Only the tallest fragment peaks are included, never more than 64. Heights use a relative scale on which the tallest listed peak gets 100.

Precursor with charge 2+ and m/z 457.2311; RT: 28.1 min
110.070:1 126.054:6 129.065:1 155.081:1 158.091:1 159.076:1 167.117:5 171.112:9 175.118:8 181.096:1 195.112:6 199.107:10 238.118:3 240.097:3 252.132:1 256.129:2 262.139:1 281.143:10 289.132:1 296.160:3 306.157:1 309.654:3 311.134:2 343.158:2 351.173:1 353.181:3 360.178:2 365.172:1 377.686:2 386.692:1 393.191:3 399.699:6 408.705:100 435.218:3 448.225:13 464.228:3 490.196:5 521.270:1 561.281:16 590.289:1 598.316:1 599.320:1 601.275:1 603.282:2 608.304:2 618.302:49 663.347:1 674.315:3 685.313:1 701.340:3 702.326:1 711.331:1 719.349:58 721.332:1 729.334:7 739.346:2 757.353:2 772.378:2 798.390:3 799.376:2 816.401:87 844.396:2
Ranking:
1. PPTGPASMR (confidence 99%)
Modifications: none | Elemental formula: C38H64N12O12S | Theoretical neutral mass: 912.4487 Da | Matched intensity: 89% | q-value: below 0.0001 | Residues the ladder does not order: none
Annotated peaks: internal GP at 155.081, y1-NH3+ at 158.091, internal TG at 159.076, a2+ at 167.117, internal PT-CO at 171.112, y1+ at 175.118, internal PT-H2O at 181.096, b2+ at 195.112, internal PT at 199.107, internal PTG-H2O at 238.118, internal PTG at 256.129, y5++ at 281.143, y2-NH3+ at 289.132, b3+ at 296.160, y2+ at 306.157, y6++ at 309.654, y7-H2O++ at 351.173, b4+ at 353.181, y7++ at 360.178, y3+ at 393.191, y8-H2O++ at 399.699, y8++ at 408.705, p-H2O++ at 448.225, y4+ at 464.228, b6+ at 521.270, y5+ at 561.281, b7-H2O+ at 590.289, y6-NH3+ at 601.275, b7+ at 608.304, y6+ at 618.302, y7-H2O+ at 701.340, y7-NH3+ at 702.326, y7+ at 719.349, b8-H2O+ at 721.332, b8+ at 739.346, y8-H2O+ at 798.390, y8-NH3+ at 799.376, y8+ at 816.401

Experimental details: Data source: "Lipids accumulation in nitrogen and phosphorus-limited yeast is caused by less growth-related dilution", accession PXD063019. The study covers Yarrowia lipolytica and Rhodotorula toruloides. Recorded for this sample: strain: IFO0880; material: cells; method: label-free data-dependent acquisition, Orbitrap Fusion Lumos. Digestion: trypsin. Peptide fragmentation: HCD.